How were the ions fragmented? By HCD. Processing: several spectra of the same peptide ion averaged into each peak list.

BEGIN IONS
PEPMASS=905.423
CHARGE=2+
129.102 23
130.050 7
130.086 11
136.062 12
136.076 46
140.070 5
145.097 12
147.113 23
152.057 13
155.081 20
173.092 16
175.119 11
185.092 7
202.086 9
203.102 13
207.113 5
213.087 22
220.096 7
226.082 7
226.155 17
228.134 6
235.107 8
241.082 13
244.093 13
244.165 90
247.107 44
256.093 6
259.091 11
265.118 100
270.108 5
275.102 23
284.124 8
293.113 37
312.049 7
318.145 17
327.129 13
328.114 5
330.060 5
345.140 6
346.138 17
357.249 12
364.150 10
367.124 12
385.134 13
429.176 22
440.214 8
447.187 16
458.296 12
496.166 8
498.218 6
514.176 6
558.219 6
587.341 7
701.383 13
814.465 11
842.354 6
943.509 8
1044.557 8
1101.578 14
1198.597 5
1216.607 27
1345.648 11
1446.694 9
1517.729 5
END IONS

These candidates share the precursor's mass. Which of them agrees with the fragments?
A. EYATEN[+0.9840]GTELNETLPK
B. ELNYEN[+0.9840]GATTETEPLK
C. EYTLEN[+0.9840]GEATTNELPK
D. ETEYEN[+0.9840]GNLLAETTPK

A, namely EYATEN[+0.9840]GTELNETLPK.

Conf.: almost certain
Fragment ions: {"y1-H2O": 129.102, "y1-NH3": 130.086, "imm. Y": 136.076, "int(AT-CO)": 145.097, "y1": 147.113, "int(AT-H2O)": 155.081, "int(AT)": 173.092, "int(YA-CO)": 207.113, "int(NE-H2O)": 226.082, "y2-H2O": 226.155, "int(LN)": 228.134, "int(YA)": 235.107, "int(NE)": 244.093, "y2": 244.165, "a2": 265.118, "b2-H2O": 275.102, "b2": 293.113, "int(NET-H2O)": 327.129, "int(NET)": 345.140, "b3-H2O": 346.138, "y3": 357.249, "b3": 364.150, "b4-H2O": 447.187, "y4": 458.296, "y5": 587.341, "y6": 701.383, "y7": 814.465, "y8": 943.509, "y9": 1044.557, "y10": 1101.578, "y11-H2O": 1198.597, "y11": 1216.607, "y12": 1345.648, "y13": 1446.694, "y14": 1517.729}